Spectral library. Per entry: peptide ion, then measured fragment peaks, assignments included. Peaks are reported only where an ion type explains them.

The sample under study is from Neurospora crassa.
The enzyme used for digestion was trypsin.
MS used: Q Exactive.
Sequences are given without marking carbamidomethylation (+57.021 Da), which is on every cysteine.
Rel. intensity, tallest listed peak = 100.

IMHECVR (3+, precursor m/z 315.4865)
102.056|4% [immonium E]
104.054|18% [immonium M]
110.072|94% [immonium H]
112.087|7% [immonium R-NH3]
158.093|12% [y1-NH3]
175.119|37% [y1]
217.137|2% [a2]
239.114|3% [int. HE-CO]
241.112|13% [int. MH-CO]
249.099|2% [int. HE-H2O]
257.161|8% [y2-NH3]
267.110|11% [int. HE]
269.107|44% [int. MH]
272.070|4% [int. EC-H2O]
274.187|3% [y2]
290.080|7% [int. EC]
350.664|91% [y5 2+]
398.150|4% [int. MHE]
416.186|4% [y6 2+]
417.193|7% [y3-NH3]
427.140|2% [int. HEC]
434.219|39% [y3]
545.248|12% [y4-H2O]
546.241|3% [y4-NH3]
563.262|100% [y4]
700.323|32% [y5]
Conf.: confident, 99%